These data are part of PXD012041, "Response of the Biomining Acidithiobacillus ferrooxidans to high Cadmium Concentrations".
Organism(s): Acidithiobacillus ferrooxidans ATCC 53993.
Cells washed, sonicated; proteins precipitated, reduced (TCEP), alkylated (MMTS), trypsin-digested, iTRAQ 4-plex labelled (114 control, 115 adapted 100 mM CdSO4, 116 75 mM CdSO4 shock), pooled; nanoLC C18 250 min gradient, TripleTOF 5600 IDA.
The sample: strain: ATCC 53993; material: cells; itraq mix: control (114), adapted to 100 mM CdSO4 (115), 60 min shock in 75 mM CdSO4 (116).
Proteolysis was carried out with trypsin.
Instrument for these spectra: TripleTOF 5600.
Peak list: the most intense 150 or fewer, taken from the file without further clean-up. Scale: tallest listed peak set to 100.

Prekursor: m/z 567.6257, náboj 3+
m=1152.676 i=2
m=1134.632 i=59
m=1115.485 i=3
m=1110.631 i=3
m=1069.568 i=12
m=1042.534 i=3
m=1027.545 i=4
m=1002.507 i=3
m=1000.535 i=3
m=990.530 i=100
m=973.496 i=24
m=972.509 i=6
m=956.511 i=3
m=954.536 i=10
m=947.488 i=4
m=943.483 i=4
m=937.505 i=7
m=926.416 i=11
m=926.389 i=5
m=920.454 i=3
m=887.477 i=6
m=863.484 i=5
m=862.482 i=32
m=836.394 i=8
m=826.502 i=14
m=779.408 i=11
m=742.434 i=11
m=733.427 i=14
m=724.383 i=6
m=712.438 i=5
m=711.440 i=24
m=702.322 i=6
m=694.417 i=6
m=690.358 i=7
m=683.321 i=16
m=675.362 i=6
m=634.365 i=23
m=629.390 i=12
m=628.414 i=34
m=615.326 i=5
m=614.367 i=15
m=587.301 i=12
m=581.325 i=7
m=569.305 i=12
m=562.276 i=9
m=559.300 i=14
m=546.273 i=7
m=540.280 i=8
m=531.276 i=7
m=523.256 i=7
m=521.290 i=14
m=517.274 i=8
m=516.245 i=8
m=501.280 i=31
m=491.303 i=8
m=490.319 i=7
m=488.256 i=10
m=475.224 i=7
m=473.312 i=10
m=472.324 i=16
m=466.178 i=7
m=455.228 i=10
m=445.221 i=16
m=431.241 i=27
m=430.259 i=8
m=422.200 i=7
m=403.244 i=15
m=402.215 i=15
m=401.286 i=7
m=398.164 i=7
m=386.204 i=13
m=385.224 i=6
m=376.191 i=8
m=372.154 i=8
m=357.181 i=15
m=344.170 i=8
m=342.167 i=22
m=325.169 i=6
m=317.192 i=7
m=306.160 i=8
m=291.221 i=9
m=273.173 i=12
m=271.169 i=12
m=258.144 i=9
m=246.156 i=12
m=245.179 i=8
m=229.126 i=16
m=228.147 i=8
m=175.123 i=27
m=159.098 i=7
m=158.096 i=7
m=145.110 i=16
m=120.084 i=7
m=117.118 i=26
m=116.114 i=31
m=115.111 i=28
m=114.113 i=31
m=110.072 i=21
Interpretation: (+144.10)-TANHDQDM(+15.99)GVAIIR (90%)
Mods: an iTRAQ 4-plex tag on the N-terminus and oxidation on M8
Chemical formula: C67[13C]3H117N22[15N]O24S
Precursor error: +7.0 ppm
Matched intensity: 28%
Protein's organism: Acidithiobacillus ferrooxidans
Residues whose order the peaks leave open: H4-D5, Q6-D7, G9-V10, I12-R14
Fragment ions:
* 401.286 = y3
* 472.324 = y4
* 628.414 = y6
* 246.156 = b1
* 317.192 = b2
* 431.241 = b3
* 683.321 = b5
* 342.167 = b5++
* 926.416 = b7
* 954.536 = y9-CH4SO
* 1000.535 = y9-H2O
* 1069.568 = y10-CH4SO
* 403.244 = a3
* 110.072 = imm(H)
* 145.110 = tag ion
* 114.113 = reporter
* 115.111 = reporter
* 116.114 = reporter
* 117.118 = reporter
Likely also present: (+144.10)-QEVIQFAR/2 at m/z 567.81, with b3 501.280, b4 614.367, y5 634.365, y7 862.482